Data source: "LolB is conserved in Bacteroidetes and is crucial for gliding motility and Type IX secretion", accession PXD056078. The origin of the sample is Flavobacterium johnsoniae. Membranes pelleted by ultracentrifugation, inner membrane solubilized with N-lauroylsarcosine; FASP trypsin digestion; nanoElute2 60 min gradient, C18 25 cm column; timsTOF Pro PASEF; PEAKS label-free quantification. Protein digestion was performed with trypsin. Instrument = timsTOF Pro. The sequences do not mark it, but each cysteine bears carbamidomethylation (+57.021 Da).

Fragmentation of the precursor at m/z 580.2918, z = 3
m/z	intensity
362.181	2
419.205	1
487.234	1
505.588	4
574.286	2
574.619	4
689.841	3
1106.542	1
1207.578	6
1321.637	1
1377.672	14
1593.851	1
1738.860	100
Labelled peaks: 1106.542 y9; 1207.578 y10 +T; 1377.672 y12 +GL; 505.588 y13+++ +H; 362.181 b3 +[Gln->pyro-Glu]-QLH; 419.205 b4 +G; 574.286 precursor-H2O+++; 574.619 precursor-NH3+++; 1738.860 precursor
Match: [Gln->pyro-Glu]-QLHGLTMHSERPGHR
Match probability: 90%
Chemical formula: C73H115N27O21S
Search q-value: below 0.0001
Observed mass: 1737.854 Da
Residues the ladder does not order: Q1-L2, M7-R15